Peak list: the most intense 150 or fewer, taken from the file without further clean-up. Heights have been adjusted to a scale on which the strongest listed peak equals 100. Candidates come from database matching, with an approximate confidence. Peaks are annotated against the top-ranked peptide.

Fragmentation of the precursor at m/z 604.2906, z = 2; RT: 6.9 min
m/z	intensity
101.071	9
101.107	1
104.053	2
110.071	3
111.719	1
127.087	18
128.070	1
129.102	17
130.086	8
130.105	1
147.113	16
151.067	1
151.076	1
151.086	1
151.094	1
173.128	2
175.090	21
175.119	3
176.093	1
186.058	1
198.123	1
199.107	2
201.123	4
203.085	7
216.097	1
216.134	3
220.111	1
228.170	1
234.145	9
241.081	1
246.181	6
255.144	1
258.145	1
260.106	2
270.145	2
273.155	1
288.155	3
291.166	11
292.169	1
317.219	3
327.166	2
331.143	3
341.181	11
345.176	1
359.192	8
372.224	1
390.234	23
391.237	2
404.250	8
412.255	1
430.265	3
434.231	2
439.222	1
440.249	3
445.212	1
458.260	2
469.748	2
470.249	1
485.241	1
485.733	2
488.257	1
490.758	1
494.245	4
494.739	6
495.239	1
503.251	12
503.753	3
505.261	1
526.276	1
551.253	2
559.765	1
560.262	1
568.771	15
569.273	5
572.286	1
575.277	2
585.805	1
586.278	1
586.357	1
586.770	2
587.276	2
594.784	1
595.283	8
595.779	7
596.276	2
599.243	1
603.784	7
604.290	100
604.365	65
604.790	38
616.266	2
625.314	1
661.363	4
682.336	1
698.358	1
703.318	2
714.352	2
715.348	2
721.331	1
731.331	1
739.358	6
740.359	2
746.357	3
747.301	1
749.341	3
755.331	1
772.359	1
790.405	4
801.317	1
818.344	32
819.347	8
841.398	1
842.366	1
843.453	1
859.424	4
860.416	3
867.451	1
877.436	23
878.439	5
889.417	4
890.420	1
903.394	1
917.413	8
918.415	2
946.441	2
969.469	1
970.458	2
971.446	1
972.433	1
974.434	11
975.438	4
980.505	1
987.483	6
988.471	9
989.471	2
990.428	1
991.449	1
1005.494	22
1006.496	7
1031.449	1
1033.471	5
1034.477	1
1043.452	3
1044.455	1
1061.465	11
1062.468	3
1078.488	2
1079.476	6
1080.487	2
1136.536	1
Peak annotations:
147.11,y1
234.15,y2
291.17,y3
390.23,y4
505.26,y5
661.36,y6
790.41,y7
877.44,y8
439.22,y8++
1005.49,y9
503.25,y9++
1136.54,y10
568.77,y10++
203.09,b2
331.14,b3
703.32,b6
818.34,b7
917.41,b8
974.43,b9
1061.47,b10
129.10,y1-H2O
130.09,y1-NH3
216.13,y2-H2O
273.16,y3-H2O
372.22,y4-H2O
859.42,y8-H2O
860.42,y8-NH3
987.48,y9-H2O
988.47,y9-NH3
494.25,y9-H2O++
494.74,y9-NH3++
559.77,y10-H2O++
801.32,b7-NH3
1043.45,b10-H2O
175.09,a2
889.42,a8
946.44,a9
1033.47,a10
595.28,parent-H2O++
604.29,parent++
216.10,int(QS)
260.11,int(MQ)
101.07,imm Q
101.11,imm K
104.05,imm M
130.11,y1-H2O M+1
176.09,a2 M+1
292.17,y3 M+1
391.24,y4 M+1
495.24,y9-NH3++ M+1
503.75,y9++ M+1
560.26,y10-H2O++ M+1
569.27,y10++ M+1
604.79,parent++ M+1
819.35,b7 M+1
878.44,y8 M+1
890.42,a8 M+1
918.42,b8 M+1
975.44,b9 M+1
989.47,y9-NH3 M+1
1006.50,y9 M+1
1034.48,a10 M+1
1044.46,b10-H2O M+1
1062.47,b10 M+1
First choice: AMQSERDVGSK (99%)
Chemical formula: C47H82N16O19S
Error: +0.3 ppm
Share of listed intensity explained: 68%
Bonds covered: 10 of 10
Taxon: Homo sapiens
Observed mass: 1206.567 Da
Stretches of unproven order: none

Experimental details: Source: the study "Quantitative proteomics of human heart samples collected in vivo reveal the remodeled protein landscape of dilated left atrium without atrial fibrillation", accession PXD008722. Species of origin: Homo sapiens. Experimental condition: material: right atrium biopsy; clinical group: mitral valve regurgitation; fraction: 2. Peptides were generated by digestion with trypsin. The instrument was Q Exactive, and the fragmentation method was HCD.